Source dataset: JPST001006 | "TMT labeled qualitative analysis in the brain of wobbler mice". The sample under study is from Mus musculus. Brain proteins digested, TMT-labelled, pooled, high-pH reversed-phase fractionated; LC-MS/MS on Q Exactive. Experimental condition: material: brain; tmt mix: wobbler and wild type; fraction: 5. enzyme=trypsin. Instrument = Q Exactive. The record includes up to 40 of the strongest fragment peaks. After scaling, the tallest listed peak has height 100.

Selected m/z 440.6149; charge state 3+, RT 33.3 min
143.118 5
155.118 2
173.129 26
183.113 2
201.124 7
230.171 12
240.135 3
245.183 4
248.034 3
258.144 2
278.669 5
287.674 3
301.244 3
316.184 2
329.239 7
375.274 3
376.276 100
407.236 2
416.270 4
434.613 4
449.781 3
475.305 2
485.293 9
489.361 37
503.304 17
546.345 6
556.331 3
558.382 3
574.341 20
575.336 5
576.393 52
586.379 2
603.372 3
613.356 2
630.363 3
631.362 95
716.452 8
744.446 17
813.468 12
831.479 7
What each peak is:
376.276 y1+ +K(+229.16)
489.361 y2+ +L
245.183 y2++
576.393 y3+ +S
329.239 b1+ +(+229.16)-V
416.270 b2+ +S
503.304 b3+ +S
574.341 b4+ +A
631.362 b5+ +G
744.446 b6+ +L
831.479 b7+ +S
558.382 y3-H2O+
485.293 b3-H2O+
556.331 b4-H2O+
613.356 b5-H2O+
813.468 b7-H2O+
301.244 a1+
475.305 a3+
546.345 a4+
716.452 a6+
434.613 precursor-H2O+++
173.129 internal LS-CO
183.113 internal LS-H2O
201.124 internal LS
240.135 internal GLS-H2O
258.144 internal GLS
230.171 whole tag
Assignment: (+229.16)-VSSAGLSLK(+229.16), probability 0.99
Chemical formula: C53[13C]8H108N12[15N]2O17
Calculated monoisotopic mass: 1318.8226 Da
Explained intensity: 92%
Species: Mus musculus
Observed mass: 1318.823 Da
Residues whose order the peaks leave open: none